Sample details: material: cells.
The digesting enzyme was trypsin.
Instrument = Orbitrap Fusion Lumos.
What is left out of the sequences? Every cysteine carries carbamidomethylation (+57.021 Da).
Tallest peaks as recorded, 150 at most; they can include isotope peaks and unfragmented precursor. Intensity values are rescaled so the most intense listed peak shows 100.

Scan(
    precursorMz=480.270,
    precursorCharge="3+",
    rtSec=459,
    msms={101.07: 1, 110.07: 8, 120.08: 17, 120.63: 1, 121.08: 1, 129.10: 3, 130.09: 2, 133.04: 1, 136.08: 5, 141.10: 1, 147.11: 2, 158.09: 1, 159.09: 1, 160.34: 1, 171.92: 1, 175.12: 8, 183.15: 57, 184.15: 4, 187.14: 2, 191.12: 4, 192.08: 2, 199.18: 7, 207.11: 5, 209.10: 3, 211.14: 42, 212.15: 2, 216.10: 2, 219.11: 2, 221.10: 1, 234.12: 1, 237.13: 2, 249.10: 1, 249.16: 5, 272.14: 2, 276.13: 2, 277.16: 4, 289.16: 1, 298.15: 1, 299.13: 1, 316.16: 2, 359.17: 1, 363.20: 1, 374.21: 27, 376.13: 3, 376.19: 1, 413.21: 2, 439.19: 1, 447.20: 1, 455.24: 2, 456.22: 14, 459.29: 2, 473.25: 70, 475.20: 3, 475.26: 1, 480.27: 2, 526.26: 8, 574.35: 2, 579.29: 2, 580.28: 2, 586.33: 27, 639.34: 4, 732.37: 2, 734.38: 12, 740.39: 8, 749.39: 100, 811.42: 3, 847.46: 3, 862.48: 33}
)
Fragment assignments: none
First choice: unidentified
Measured neutral mass: 1437.788 Da